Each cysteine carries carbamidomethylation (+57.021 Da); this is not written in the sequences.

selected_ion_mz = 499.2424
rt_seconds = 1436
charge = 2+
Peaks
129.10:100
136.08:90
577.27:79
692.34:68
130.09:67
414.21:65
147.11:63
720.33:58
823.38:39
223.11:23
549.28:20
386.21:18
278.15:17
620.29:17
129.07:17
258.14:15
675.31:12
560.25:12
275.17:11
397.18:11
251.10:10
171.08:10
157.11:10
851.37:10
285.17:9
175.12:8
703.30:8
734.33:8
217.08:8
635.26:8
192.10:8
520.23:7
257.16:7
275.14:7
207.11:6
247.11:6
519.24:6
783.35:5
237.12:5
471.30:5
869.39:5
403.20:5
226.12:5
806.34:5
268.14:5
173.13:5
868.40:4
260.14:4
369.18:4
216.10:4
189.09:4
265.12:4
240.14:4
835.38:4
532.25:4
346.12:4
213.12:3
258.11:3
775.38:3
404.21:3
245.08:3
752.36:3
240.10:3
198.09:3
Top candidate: RQEYE[Methyl]MK - 90%
Formula: C42H68N12O14S
Theoretical neutral mass: 996.4699 Da
Precursor mass error: +0.4 ppm
Backbone bonds with an ion: 5 of 6
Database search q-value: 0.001
Measured neutral mass: 996.470 Da
Residues the ladder does not order: R1-Q2
Peak annotations:
y1-H2O 129.10
Imm-Y 136.08
b4 577.27
a5 692.34
y1-NH3 130.09
b3 414.21
y1 147.11
b5 720.33
a6 823.38
a4 549.28
a3 386.21
y2 278.15
b4-NH3 560.25
b3-NH3 397.18
b6 851.37
b2 285.17
b5-NH3 703.30
y3-H2O 403.20
b2-NH3 268.14
y2-H2O 260.14
int. QE 258.11
int. QE-H2O 240.10

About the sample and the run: Digestion of the proteins employed trypsin. MS instrument: Q Exactive | fragmentation: HCD.